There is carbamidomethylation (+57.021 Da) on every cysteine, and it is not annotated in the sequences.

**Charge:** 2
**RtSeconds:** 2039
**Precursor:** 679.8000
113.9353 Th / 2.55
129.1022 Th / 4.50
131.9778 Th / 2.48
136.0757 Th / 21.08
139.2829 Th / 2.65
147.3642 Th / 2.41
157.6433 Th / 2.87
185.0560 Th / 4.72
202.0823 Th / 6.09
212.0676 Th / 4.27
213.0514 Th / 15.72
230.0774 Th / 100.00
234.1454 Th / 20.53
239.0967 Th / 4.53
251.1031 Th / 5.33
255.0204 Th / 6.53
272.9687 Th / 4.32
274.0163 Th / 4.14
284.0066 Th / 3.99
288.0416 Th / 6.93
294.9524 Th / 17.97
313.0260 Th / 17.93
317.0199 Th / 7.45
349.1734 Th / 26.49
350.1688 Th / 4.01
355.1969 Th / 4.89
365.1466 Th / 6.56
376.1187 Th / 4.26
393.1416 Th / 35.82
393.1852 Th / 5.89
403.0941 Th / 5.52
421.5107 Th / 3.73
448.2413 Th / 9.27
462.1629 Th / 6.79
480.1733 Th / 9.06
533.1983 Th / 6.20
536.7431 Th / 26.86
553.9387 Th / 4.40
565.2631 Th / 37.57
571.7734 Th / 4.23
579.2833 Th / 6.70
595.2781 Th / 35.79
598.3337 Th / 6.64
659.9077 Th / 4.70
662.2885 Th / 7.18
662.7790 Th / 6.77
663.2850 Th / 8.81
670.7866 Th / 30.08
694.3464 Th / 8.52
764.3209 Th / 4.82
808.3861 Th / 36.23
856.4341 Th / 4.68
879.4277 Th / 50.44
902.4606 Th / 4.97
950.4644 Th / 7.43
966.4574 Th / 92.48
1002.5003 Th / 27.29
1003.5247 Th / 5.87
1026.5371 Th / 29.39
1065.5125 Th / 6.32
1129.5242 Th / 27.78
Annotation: 234.1454 -> y(2) +SK, 349.1734 -> y(3) +D, 448.2413 -> y(4) +V, 595.2781 -> y(5) +M[+15.9949], 694.3464 -> y(6) +V, 808.3861 -> y(7) +N, 879.4277 -> y(8) +A, 966.4574 -> y(9) +S, 1129.5242 -> y(10) +Y, 565.2631 -> y(10)^2, 230.0774 -> b(2) +DN, 393.1416 -> b(3) +Y, 480.1733 -> b(4) +S, 764.3209 -> b(7) +ANV, 129.1022 -> y(1)-18, 902.4606 -> y(9)-64, 212.0676 -> b(2)-18, 213.0514 -> b(2)-17, 376.1187 -> b(3)-17, 462.1629 -> b(4)-18, 533.1983 -> b(5)-18, 202.0823 -> a(2), 365.1466 -> a(3), 251.1031 -> int. YS, 136.0757 -> imm. Y
Proposed peptide: DNYSANVM[+15.9949]VDSK (prob. 99%)
Modifications: oxidation on M8
Precursor mass error: +2.5 ppm
Cleavages seen: 9 of 11
Organism: Homo sapiens
Order not fixed by the main ion series: D1-N2, S11-K12

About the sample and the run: The sample originates from Homo sapiens. Fragmentation type: HCD.